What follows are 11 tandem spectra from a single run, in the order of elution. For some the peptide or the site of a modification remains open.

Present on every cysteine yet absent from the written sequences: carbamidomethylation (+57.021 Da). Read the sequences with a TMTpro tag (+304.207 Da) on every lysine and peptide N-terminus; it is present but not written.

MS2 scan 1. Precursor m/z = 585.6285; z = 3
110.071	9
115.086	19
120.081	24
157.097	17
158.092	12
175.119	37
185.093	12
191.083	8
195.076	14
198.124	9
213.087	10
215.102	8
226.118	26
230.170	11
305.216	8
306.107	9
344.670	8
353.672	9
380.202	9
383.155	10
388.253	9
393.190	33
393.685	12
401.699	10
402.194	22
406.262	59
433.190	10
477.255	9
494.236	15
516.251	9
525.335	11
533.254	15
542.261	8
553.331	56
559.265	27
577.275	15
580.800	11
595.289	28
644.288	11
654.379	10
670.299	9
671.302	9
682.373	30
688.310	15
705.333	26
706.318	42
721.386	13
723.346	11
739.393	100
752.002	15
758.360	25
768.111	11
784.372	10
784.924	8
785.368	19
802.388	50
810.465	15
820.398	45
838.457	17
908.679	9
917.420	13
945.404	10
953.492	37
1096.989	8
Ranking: unknown

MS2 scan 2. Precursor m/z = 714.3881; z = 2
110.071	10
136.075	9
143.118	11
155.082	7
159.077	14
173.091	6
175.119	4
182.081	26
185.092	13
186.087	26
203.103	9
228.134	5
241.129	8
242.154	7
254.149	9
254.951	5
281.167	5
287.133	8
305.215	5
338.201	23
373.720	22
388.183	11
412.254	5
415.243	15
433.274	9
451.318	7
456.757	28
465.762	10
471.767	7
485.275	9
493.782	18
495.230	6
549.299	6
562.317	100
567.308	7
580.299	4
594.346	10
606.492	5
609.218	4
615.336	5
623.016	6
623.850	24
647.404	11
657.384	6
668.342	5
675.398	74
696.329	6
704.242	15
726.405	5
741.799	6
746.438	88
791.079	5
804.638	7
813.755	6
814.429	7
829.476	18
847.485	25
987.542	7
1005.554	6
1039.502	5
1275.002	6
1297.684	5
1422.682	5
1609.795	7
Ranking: {"GAEIATTGQLY": "99%"}
Cleavages seen: 7 of 10
Peak annotations: imm. Y 136.075 | internal AT-H2O 155.082 | internal TG 159.077 | internal AT 173.091 | y_1 182.081 | internal TT-H2O 185.092 | internal GQ 186.087 | internal TT 203.103 | internal TGQ 287.133 | cleaved tag 305.215 | internal TTGQ 388.183 | b_2 433.274 | b_3 562.317 | a_4 647.404 | b_4-H2O 657.384 | b_4 675.398 | b_5 746.438 | b_6-H2O 829.476 | b_6 847.485 | b_8-H2O 987.542 | b_8 1005.554

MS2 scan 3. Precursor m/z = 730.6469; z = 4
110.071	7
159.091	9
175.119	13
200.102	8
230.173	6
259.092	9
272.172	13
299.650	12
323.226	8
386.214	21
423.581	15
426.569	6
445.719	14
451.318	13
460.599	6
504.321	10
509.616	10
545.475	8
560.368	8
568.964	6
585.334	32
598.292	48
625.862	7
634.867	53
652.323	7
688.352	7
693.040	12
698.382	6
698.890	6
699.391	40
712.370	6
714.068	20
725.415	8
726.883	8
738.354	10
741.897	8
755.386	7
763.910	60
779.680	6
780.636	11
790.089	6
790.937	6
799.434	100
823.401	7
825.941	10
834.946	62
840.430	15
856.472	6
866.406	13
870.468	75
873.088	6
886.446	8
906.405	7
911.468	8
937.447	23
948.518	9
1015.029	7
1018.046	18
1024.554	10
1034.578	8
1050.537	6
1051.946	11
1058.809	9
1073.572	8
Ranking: {"KSESEVEEAAAIIAQR(cit)PDNPR": "90%"}
Cleavages seen: 12 of 20
Peak annotations: y_1 175.119 | internal AQ 200.102 | internal EE 259.092 | y_2 272.172 | y_5++ 299.650 | y_3 386.214 | b_5++ 585.334 | y_5 598.292 | b_6-H2O++ 625.862 | b_6++ 634.867 | b_7++ 699.391 | y_6-NH3 738.354 | y_6 755.386 | b_8++ 763.910 | b_9++ 799.434 | b_10-H2O++ 825.941 | b_10++ 834.946 | y_7-NH3 866.406 | b_11++ 870.468 | y_8-NH3 937.447 | y_9-NH3 1050.537

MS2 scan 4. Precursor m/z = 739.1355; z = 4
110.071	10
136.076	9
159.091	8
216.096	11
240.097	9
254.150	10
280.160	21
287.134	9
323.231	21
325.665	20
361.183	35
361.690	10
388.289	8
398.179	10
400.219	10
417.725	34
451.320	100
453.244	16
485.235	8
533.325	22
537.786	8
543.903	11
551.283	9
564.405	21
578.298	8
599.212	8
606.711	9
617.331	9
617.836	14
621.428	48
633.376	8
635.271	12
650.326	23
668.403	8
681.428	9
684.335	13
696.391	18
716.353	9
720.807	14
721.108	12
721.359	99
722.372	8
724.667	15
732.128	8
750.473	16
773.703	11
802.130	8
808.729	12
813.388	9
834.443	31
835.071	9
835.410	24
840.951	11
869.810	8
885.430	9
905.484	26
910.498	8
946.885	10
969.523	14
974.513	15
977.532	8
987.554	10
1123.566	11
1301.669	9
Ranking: {"NCAALASQIAAEQNLDNDEGLK": "90%"}
Cleavages seen: 8 of 21
Peak annotations: internal ASQ 287.134 | internal LASQ 400.219 | y_1 451.320 | internal EQNL 485.235 | y_2 564.405 | y_3 621.428 | b_3 650.326 | b_4 721.359 | y_4 750.473 | b_5 834.443 | b_6 905.484 | b_7-H2O 974.513

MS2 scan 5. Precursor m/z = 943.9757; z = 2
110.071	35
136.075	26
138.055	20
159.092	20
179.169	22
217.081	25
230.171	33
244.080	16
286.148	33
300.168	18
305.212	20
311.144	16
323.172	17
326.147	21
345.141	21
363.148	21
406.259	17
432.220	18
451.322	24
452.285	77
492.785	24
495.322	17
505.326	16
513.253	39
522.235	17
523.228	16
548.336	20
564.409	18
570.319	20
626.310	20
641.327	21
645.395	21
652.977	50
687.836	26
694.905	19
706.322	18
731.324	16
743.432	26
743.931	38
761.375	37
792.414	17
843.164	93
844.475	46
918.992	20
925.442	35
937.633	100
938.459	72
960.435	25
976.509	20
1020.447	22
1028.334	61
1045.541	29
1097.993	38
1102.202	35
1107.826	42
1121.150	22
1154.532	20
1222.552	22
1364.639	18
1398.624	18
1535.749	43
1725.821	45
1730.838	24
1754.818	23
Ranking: {"FAPYIDDLSEEQR": "60%", "something unlisted": "40%"}
Peak annotations: imm. Y 136.075 | y_2-NH3 286.148 | cleaved tag 305.212 | y_3 432.220 | b_1 452.285 | a_2 495.322 | y_6 761.375 | y_11 1364.639

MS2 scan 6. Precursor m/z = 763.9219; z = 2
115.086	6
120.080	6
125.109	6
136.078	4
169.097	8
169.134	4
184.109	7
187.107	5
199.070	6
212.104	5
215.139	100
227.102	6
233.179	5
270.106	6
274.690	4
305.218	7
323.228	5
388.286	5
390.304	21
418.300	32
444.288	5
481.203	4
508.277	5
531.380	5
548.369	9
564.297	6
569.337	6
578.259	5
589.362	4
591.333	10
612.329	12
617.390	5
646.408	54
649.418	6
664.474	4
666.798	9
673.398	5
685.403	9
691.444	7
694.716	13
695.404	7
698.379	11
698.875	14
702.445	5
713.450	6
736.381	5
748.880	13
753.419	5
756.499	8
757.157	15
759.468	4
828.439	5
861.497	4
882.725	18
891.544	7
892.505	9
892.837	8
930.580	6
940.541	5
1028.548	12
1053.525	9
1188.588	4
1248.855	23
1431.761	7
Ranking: none found

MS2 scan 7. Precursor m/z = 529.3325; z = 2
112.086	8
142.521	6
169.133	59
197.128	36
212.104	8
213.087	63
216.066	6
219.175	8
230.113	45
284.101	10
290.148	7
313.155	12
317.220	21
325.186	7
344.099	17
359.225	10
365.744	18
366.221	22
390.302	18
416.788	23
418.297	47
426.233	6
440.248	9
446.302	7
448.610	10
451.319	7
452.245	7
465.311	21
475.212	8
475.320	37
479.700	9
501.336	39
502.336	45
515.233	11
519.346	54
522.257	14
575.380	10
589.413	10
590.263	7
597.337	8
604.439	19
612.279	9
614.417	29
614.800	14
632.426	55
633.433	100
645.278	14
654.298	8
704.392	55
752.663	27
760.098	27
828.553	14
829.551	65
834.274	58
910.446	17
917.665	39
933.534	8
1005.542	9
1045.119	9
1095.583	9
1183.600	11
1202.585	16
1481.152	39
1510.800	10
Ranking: none found

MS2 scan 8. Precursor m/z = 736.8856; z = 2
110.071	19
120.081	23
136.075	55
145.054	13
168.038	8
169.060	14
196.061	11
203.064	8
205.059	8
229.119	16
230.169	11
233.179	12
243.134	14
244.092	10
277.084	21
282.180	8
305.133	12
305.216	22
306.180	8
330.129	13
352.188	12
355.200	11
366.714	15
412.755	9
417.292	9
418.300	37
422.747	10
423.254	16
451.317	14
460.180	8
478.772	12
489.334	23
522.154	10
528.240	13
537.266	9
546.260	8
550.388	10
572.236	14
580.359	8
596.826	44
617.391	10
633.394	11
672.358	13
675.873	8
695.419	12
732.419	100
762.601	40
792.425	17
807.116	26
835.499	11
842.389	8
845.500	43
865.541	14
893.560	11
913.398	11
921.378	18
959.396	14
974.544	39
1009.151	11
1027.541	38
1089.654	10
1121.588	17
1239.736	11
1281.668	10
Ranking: {"IAQDLEM(ox)YGI": "99%"}
Cleavages seen: 7 of 9
Peak annotations: imm. Y 136.075 | cleaved tag 305.216 | y_3 352.188 | b_1 418.300 | b_2 489.334 | b_3 617.391 | b_4 732.419 | b_5 845.500 | b_6 974.544 | b_7 1121.588

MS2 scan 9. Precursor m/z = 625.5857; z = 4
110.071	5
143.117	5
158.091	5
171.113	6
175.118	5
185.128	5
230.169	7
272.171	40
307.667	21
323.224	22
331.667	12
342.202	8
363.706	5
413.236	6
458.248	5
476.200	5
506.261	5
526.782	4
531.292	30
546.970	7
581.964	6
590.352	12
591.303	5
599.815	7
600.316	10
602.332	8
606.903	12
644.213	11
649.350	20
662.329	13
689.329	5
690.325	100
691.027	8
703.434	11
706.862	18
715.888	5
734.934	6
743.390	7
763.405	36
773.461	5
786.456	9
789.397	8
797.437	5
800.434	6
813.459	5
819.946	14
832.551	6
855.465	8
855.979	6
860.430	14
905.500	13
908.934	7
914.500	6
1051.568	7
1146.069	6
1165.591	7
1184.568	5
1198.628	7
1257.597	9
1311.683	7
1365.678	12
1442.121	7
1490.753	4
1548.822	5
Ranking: no peptide assigned

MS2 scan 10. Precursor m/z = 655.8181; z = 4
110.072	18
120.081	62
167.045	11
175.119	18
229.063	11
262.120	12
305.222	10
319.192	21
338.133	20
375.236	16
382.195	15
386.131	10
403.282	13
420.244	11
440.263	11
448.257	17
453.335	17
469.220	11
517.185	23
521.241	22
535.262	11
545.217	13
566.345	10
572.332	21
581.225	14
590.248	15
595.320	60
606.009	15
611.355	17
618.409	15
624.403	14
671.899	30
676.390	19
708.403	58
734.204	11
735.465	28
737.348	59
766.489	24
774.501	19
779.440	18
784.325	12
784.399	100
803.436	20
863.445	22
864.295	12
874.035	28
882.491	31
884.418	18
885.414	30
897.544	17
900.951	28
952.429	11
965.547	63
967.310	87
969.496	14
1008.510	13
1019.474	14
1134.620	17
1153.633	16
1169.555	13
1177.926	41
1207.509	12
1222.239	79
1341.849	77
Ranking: {"DAMDFINDATDVNDALGYVTR": "90%"}
Cleavages seen: 9 of 20
Peak annotations: imm. F 120.081 | y_1 175.119 | y_3 375.236 | b_1 420.244 | y_5 595.320 | y_6 708.403 | b_4 737.348 | y_7 779.440 | b_5 884.418 | y_9 1008.510

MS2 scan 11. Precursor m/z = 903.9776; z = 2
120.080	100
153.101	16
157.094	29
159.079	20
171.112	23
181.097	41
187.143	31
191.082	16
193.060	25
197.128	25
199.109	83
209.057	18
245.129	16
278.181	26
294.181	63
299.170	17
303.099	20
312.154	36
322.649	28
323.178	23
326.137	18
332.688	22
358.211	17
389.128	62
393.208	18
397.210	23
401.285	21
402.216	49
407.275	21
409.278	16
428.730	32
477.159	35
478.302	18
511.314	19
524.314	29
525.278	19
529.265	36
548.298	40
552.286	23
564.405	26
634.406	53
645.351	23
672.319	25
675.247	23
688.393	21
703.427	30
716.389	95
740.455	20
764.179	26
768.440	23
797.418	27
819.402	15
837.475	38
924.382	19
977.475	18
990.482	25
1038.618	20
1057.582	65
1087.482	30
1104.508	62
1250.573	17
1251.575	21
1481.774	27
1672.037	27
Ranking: {"NEPASADDFLPTLI": "45%", "something unlisted": "55%"}
Peak annotations: imm. F 120.080 | internal FLP 358.211 | internal SADD 389.128 | b_2 548.298 | b_3 645.351 | a_4 688.393 | b_4 716.389 | b_8-NH3 1087.482 | b_8 1104.508 | b_9 1251.575

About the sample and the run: The material is from Homo sapiens. Sample conditions: run type: fraction series; material: spinal cord tissue; extract: high-pH reversed-phase peptide fraction; fraction: 60. Cleavage enzyme: trypsin. Acquisition: HCD on Orbitrap Astral.